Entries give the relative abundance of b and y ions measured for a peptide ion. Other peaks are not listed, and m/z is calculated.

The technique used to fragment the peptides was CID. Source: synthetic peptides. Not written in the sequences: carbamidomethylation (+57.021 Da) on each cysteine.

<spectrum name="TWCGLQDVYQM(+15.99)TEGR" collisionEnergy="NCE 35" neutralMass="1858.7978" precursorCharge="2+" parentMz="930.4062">
<peaks>
  <peak mz="288.134" intensity="2" ann="b2"/>
  <peak mz="361.183" intensity="5" ann="y3"/>
  <peak mz="448.165" intensity="4" ann="b3"/>
  <peak mz="462.231" intensity="10" ann="y4"/>
  <peak mz="500.232" intensity="1" ann="y8(2+)"/>
  <peak mz="505.186" intensity="2" ann="b4"/>
  <peak mz="609.266" intensity="18" ann="y5"/>
  <peak mz="618.270" intensity="6" ann="b5"/>
  <peak mz="621.775" intensity="1" ann="y10(2+)"/>
  <peak mz="678.317" intensity="1" ann="y11(2+)"/>
  <peak mz="737.325" intensity="36" ann="y6"/>
  <peak mz="746.329" intensity="11" ann="b6"/>
  <peak mz="786.843" intensity="100" ann="y13(2+)"/>
  <peak mz="861.356" intensity="13" ann="b7"/>
  <peak mz="879.882" intensity="3" ann="y14(2+)"/>
  <peak mz="900.388" intensity="86" ann="y7"/>
  <peak mz="960.424" intensity="18" ann="b8"/>
  <peak mz="999.456" intensity="19" ann="y8"/>
  <peak mz="1114.483" intensity="46" ann="y9"/>
  <peak mz="1123.488" intensity="12" ann="b9"/>
  <peak mz="1242.542" intensity="37" ann="y10"/>
  <peak mz="1251.546" intensity="8" ann="b10"/>
  <peak mz="1355.626" intensity="5" ann="y11"/>
  <peak mz="1398.582" intensity="6" ann="b11"/>
  <peak mz="1412.647" intensity="24" ann="y12"/>
  <peak mz="1499.629" intensity="3" ann="b12"/>
  <peak mz="1572.678" intensity="10" ann="y13"/>
  <peak mz="1628.672" intensity="8" ann="b13"/>
  <peak mz="1685.693" intensity="2" ann="b14"/>
</peaks>
</spectrum>

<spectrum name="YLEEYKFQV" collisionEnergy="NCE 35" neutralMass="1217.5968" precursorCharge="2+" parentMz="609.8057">
<peaks>
  <peak mz="246.145" intensity="4" ann="y2"/>
  <peak mz="261.158" intensity="1" ann="y4(2+)"/>
  <peak mz="277.155" intensity="45" ann="b2"/>
  <peak mz="342.689" intensity="1" ann="y5(2+)"/>
  <peak mz="393.213" intensity="7" ann="y3"/>
  <peak mz="406.197" intensity="16" ann="b3"/>
  <peak mz="407.211" intensity="3" ann="y6(2+)"/>
  <peak mz="471.732" intensity="5" ann="y7(2+)"/>
  <peak mz="487.237" intensity="2" ann="b7(2+)"/>
  <peak mz="521.308" intensity="19" ann="y4"/>
  <peak mz="528.274" intensity="3" ann="y8(2+)"/>
  <peak mz="535.240" intensity="25" ann="b4"/>
  <peak mz="551.266" intensity="69" ann="b8(2+)"/>
  <peak mz="684.372" intensity="35" ann="y5"/>
  <peak mz="698.303" intensity="18" ann="b5"/>
  <peak mz="813.414" intensity="37" ann="y6"/>
  <peak mz="826.398" intensity="8" ann="b6"/>
  <peak mz="942.457" intensity="100" ann="y7"/>
  <peak mz="973.467" intensity="15" ann="b7"/>
  <peak mz="1055.541" intensity="3" ann="y8"/>
  <peak mz="1101.525" intensity="12" ann="b8"/>
</peaks>
</spectrum>

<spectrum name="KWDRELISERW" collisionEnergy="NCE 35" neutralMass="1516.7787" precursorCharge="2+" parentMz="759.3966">
<peaks>
  <peak mz="315.182" intensity="1" ann="b2"/>
  <peak mz="358.180" intensity="1" ann="b5(2+)"/>
  <peak mz="361.198" intensity="21" ann="y2"/>
  <peak mz="402.224" intensity="1" ann="y6(2+)"/>
  <peak mz="430.208" intensity="6" ann="b3"/>
  <peak mz="471.264" intensity="1" ann="b7(2+)"/>
  <peak mz="490.241" intensity="2" ann="y3"/>
  <peak mz="514.780" intensity="1" ann="b8(2+)"/>
  <peak mz="544.796" intensity="100" ann="y8(2+)"/>
  <peak mz="577.273" intensity="11" ann="y4"/>
  <peak mz="579.301" intensity="4" ann="b9(2+)"/>
  <peak mz="586.310" intensity="9" ann="b4"/>
  <peak mz="602.309" intensity="14" ann="y9(2+)"/>
  <peak mz="657.352" intensity="87" ann="b10(2+)"/>
  <peak mz="690.357" intensity="8" ann="y5"/>
  <peak mz="695.349" intensity="10" ann="y10(2+)"/>
  <peak mz="715.352" intensity="12" ann="b5"/>
  <peak mz="803.441" intensity="20" ann="y6"/>
  <peak mz="828.436" intensity="7" ann="b6"/>
  <peak mz="932.484" intensity="21" ann="y7"/>
  <peak mz="941.520" intensity="15" ann="b7"/>
  <peak mz="1028.552" intensity="4" ann="b8"/>
  <peak mz="1088.585" intensity="6" ann="y8"/>
  <peak mz="1157.595" intensity="34" ann="b9"/>
  <peak mz="1203.612" intensity="2" ann="y9"/>
  <peak mz="1313.696" intensity="1" ann="b10"/>
  <peak mz="1389.691" intensity="1" ann="y10"/>
</peaks>
</spectrum>

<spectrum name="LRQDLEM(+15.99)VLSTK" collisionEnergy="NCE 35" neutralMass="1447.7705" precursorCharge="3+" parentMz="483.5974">
<peaks>
  <peak mz="147.113" intensity="4" ann="y1"/>
  <peak mz="168.100" intensity="1" ann="y3(2+)"/>
  <peak mz="248.160" intensity="11" ann="y2"/>
  <peak mz="257.143" intensity="4" ann="b4(2+)"/>
  <peak mz="270.192" intensity="7" ann="b2"/>
  <peak mz="274.176" intensity="4" ann="y5(2+)"/>
  <peak mz="313.685" intensity="15" ann="b5(2+)"/>
  <peak mz="335.193" intensity="59" ann="y3"/>
  <peak mz="347.694" intensity="47" ann="y6(2+)"/>
  <peak mz="378.206" intensity="52" ann="b6(2+)"/>
  <peak mz="398.251" intensity="18" ann="b3"/>
  <peak mz="412.215" intensity="21" ann="y7(2+)"/>
  <peak mz="448.277" intensity="86" ann="y4"/>
  <peak mz="451.724" intensity="100" ann="b7(2+)"/>
  <peak mz="501.258" intensity="64" ann="b8(2+)"/>
  <peak mz="513.278" intensity="19" ann="b4"/>
  <peak mz="526.271" intensity="2" ann="y9(2+)"/>
  <peak mz="547.345" intensity="61" ann="y5"/>
  <peak mz="557.800" intensity="58" ann="b9(2+)"/>
  <peak mz="590.300" intensity="5" ann="y10(2+)"/>
  <peak mz="601.316" intensity="18" ann="b10(2+)"/>
  <peak mz="626.362" intensity="34" ann="b5"/>
  <peak mz="651.840" intensity="6" ann="b11(2+)"/>
  <peak mz="668.350" intensity="8" ann="y11(2+)"/>
  <peak mz="694.380" intensity="64" ann="y6"/>
  <peak mz="755.405" intensity="28" ann="b6"/>
  <peak mz="823.423" intensity="14" ann="y7"/>
  <peak mz="902.440" intensity="7" ann="b7"/>
  <peak mz="936.507" intensity="1" ann="y8"/>
  <peak mz="1001.508" intensity="5" ann="b8"/>
</peaks>
</spectrum>